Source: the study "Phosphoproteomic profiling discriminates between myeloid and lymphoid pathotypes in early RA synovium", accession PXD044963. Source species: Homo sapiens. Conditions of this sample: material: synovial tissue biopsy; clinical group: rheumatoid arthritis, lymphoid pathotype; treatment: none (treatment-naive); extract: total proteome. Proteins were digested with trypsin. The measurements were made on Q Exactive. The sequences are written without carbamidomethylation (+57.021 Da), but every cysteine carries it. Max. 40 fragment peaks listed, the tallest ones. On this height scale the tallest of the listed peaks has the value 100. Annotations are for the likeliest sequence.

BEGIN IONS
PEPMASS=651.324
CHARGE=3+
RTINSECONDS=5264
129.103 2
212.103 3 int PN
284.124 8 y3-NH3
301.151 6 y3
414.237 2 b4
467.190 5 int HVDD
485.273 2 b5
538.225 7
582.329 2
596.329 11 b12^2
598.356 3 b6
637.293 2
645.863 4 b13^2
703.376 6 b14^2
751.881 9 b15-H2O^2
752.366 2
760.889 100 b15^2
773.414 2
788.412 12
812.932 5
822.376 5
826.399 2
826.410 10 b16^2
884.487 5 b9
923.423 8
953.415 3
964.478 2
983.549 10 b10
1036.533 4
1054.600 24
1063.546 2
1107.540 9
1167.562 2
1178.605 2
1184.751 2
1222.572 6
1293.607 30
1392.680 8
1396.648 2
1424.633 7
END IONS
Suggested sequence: KVADALTNAVAHVDDMPNA, confident
Modifications: none; Molecular formula: C82H134N24O29S; Monoisotopic mass: 1950.9469 Da; From protein: Hemoglobin subunit alpha (HBA1, P69905); Residues: 62-80; Organism: Homo sapiens; Precursor neutral mass: 1950.950 Da; Peptide ends: one end was not made by the enzyme; Residues the ladder does not order: K1-D4, T7-A9, A11-H12, P17-A19